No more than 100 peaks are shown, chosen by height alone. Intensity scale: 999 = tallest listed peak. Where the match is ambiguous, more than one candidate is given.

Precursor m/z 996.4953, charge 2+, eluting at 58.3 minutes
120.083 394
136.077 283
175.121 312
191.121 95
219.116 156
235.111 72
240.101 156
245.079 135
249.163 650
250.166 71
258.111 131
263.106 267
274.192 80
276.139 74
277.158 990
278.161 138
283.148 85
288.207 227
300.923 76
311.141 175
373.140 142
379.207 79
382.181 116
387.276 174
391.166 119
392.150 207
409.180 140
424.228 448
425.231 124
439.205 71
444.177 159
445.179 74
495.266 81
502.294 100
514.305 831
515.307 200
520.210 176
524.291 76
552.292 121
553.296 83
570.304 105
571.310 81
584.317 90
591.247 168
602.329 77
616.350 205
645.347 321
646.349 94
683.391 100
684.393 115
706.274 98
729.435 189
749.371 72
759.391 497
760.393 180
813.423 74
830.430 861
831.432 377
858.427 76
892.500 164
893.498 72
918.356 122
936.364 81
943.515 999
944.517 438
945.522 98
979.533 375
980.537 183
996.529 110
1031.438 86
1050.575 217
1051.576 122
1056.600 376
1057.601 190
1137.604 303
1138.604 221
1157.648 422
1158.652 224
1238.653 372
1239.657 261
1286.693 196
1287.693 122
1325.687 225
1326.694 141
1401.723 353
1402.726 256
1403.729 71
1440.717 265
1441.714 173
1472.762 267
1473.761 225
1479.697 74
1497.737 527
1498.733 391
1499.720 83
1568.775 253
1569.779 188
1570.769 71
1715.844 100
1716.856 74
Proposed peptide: FDEQADETILANMPELR, 90%
Mods: none
Precursor error: +22.8 ppm
Share of listed intensity explained: 50%
Backbone bonds with an ion: 14 of 16
Fragment assignments: {"943.515": "y_8+", "830.430": "y_7+", "514.305": "y_4+", "759.391": "y_6+", "944.517": "y_8+ 13C", "1157.648": "y_10+", "120.083": "imm(F)", "831.432": "y_7+ 13C", "1056.600": "y_9+", "1401.723": "y_12+", "645.347": "y_5+", "175.121": "y_1+", "263.106": "b_2+", "1472.762": "y_13+", "1402.726": "y_12+ 13C", "288.207": "y_2+", "1473.761": "y_13+ 13C", "1158.652": "y_10+ 13C", "392.150": "b_3+", "515.307": "y_4+ 13C", "1286.693": "y_11+", "1057.601": "y_9+ 13C", "760.393": "y_6+ 13C", "520.210": "b_4+", "591.247": "b_5+", "444.177": "internal DEQA", "240.101": "internal EQ-H2O", "373.140": "internal DEQ", "245.079": "internal DE", "258.111": "internal EQ", "1287.693": "y_11+ 13C", "918.356": "b_8-H2O+", "706.274": "b_6+", "945.522": "y_8+ 13C2", "646.349": "y_5+ 13C", "1031.438": "b_9-H2O+", "936.364": "b_8+", "445.179": "internal DEQA 13C", "235.111": "a_2+", "1403.729": "y_12+ 13C2"}

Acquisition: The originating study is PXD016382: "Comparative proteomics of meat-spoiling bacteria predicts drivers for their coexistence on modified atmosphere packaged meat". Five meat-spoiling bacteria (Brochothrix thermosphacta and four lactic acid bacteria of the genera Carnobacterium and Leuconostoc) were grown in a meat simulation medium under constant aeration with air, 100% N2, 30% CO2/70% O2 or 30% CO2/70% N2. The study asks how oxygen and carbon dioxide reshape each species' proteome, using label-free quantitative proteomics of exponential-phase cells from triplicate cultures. Conditions of this sample: material: bacterial cells; medium: meat simulation medium; time: exponential growth phase. The protein sample was treated with trypsin for digestion. The measurements used Q Exactive HF-X as the mass spectrometer and HCD for fragmentation.